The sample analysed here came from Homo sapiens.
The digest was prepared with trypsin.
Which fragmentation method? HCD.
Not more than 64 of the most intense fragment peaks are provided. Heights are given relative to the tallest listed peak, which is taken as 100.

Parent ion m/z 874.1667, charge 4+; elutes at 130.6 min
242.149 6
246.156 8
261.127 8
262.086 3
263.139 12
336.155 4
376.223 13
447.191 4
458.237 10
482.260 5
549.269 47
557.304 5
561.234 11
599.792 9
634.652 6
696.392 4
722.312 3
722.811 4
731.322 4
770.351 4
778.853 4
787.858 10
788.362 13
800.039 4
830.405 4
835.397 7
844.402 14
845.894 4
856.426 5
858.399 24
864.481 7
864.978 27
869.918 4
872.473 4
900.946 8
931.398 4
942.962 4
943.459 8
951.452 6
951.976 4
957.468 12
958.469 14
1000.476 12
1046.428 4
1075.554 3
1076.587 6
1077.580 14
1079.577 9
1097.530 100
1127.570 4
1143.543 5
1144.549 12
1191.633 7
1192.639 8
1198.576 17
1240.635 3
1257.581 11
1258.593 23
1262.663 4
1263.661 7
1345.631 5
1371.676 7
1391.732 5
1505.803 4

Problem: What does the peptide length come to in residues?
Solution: 31 amino acid residues.

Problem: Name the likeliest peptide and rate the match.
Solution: IM[Oxidation]ADNPSWDGEKTIIITC[Carbamidomethyl]SFTPGSC[Carbamidomethyl]TLTAYK
Match confidence: almost certain
Close rivals: -

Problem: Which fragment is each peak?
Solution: b2 = 261.127 | int. TC[Carbamidomethyl] = 262.086 | int. SFT = 336.155 | b4 = 447.191 | y4 = 482.260 | y10++ = 549.269 | b5 = 561.234 | y11++ = 599.792 | y6 = 696.392 | b13-H2O++ = 722.312 | b13-NH3++ = 722.811 | b13++ = 731.322 | b14-H2O++ = 778.853 | b14++ = 787.858 | b14++ iso1 = 788.362 | b15-H2O++ = 835.397 | b15++ = 844.402 | y30++++ = 845.894 | y7 = 856.426 | b16++ = 900.946 | b8 = 931.398 | b17-NH3++ = 942.962 | y8 = 943.459 | y9 = 1000.476 | b9 = 1046.428 | y10 = 1097.530 | y11 = 1198.576